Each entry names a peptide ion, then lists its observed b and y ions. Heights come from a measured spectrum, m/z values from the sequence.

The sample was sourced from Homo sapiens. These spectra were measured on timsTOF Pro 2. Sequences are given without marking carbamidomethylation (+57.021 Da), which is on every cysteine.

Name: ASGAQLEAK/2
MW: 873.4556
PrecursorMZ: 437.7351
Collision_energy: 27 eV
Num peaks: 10
287.135 25 b(4)
347.193 20 y(3)
415.194 25 b(5)
460.277 44 y(4)
588.335 43 y(5)
657.320 29 b(7)
659.372 63 y(6)
716.394 100 y(7)
728.357 26 b(8)
803.426 60 y(8)

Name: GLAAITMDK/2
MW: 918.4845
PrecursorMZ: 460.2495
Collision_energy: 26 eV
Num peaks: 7
242.150 38 b(3)
262.140 42 y(2)
494.228 100 y(4)
527.319 15 b(6)
607.312 49 y(5)
678.349 34 y(6)
749.386 28 y(7)

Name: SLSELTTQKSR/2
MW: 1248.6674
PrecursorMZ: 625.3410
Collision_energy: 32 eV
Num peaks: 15
262.151 17 y(2)
288.155 53 b(3)
390.246 7 y(3)
417.198 50 b(4)
518.305 32 y(4)
530.282 19 b(5)
619.352 45 y(5)
631.330 66 b(6)
720.400 100 y(6)
732.377 38 b(7)
833.484 40 y(7)
860.436 36 b(8)
962.527 33 y(8)
988.531 15 b(9)
1049.559 40 y(9)